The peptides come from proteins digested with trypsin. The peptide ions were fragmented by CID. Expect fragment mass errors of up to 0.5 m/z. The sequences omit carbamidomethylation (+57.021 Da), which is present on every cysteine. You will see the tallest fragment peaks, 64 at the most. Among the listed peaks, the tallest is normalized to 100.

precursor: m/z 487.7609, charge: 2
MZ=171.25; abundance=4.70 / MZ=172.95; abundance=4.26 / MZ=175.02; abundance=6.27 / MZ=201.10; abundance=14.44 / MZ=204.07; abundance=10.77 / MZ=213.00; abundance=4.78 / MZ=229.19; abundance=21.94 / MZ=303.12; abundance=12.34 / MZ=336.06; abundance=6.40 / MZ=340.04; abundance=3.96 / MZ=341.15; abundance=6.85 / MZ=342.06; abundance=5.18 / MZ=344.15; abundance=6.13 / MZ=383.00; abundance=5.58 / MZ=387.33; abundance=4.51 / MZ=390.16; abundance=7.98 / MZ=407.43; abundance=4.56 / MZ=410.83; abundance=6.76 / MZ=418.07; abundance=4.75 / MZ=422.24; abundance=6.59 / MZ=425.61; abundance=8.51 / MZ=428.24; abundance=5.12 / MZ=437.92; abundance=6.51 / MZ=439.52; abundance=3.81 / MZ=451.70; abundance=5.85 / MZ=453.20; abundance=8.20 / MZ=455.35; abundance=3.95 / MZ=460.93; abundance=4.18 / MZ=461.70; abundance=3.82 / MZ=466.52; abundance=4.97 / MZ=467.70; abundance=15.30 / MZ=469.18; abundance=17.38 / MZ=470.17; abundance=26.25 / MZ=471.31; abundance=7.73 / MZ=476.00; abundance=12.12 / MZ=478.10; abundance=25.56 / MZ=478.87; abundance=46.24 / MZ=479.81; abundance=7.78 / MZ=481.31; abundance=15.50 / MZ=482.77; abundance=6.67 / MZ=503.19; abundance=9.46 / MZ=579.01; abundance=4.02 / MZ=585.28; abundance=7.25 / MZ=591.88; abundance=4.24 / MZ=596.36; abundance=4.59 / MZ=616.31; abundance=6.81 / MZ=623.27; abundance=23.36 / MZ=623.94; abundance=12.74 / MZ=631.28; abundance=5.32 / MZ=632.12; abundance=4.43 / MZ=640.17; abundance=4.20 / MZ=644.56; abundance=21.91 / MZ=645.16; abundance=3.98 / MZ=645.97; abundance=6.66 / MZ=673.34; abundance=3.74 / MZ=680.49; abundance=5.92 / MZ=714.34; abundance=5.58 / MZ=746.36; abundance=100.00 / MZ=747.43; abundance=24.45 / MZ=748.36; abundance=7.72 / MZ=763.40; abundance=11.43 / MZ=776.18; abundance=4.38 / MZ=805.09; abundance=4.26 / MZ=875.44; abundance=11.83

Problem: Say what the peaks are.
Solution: y2+ +GK at 204.07, y3+ +V at 303.12, y4+ +S at 390.16, y5+ +L at 503.19, y6+ +Q at 631.28, y7+ +D at 746.36, y8+ +E at 875.44, b2+ +VE at 229.19, b3+ +D at 344.15, b5+ +QL at 585.28, a2+ at 201.10, p-H2O++ at 478.87, y7+ isotope at 747.43

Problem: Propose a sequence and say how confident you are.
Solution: VEDQLSVGK
Confidence: 99%

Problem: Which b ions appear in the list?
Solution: b2, b3 and b5.

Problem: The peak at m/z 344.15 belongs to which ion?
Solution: Ion b3+ is the peak at m/z 344.15: the first 3 residues (VED), charge 1+.

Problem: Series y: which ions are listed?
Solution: y2, y3, y4, y5, y6, y7 and y8.